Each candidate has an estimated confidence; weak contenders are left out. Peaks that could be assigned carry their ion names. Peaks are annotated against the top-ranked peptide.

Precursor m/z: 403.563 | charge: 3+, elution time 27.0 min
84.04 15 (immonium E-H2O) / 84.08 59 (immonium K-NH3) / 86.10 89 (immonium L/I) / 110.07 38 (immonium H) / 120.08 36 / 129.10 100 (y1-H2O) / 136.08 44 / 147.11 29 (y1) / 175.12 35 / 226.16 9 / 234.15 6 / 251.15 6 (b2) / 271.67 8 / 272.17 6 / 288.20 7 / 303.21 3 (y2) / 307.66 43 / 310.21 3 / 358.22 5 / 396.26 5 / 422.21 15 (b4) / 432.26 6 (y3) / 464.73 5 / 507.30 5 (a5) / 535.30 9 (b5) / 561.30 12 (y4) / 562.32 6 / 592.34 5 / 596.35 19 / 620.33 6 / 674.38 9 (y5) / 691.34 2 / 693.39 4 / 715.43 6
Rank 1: HLNGLLEERK
How sure: 99%
Elemental formula: C52H89N17O16 | Backbone bonds with an ion: 7 of 9 | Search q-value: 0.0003 | Measured neutral mass: 1207.667 Da | Order taken from the database: H1-L2, N3-G4

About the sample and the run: This sample is of Mus musculus origin. Conditions of this sample: material: nuclear extract; extract: GFP-trap immunoprecipitate. Digestion: trypsin. The spectra come from Q Exactive HF-X, and fragmentation was by HCD.